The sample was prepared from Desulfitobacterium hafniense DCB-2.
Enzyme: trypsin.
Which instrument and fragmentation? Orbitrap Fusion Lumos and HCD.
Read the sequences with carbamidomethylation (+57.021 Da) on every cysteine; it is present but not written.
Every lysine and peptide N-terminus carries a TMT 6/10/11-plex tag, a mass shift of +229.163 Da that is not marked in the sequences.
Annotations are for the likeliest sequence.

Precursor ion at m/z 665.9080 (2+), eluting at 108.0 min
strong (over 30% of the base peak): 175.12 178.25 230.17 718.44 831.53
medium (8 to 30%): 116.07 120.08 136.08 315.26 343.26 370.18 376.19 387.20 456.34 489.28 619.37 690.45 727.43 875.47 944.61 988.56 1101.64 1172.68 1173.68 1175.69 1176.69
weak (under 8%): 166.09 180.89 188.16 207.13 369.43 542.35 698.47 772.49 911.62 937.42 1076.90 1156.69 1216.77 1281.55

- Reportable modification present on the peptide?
  The answer is yes: dioxidation on M3.

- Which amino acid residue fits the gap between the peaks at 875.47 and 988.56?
  They sit 113.09 apart, and that matches leucine or isoleucine (L/I) (residue mass 113.08).

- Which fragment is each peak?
  175.12 is y1; 387.20 is y3; 875.47 is y7; 988.56 is y8; 343.26 is b1; 456.34 is b2; 619.37 is b3; 718.44 is b4; 831.53 is b5; 944.61 is b6; 1156.69 is b8; 370.18 is y3-NH3; 315.26 is a1; 690.45 is a4; 376.19 is int. IM[Dioxidation]V; 489.28 is int. IM[Dioxidation]VL; 230.17 is cleaved tag

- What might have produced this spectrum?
  IIM[Dioxidation]VLIPDR (0.90)

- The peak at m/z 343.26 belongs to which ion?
  The m/z 343.26 peak is b1, meaning the first residue (I), charge 1+.

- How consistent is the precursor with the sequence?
  The calculated m/z comes out at 665.9019, for an error of +9.1 ppm.

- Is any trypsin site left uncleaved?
  No missed cleavages.

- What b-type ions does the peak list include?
  b1, b2, b3, b4, b5, b6 and b8.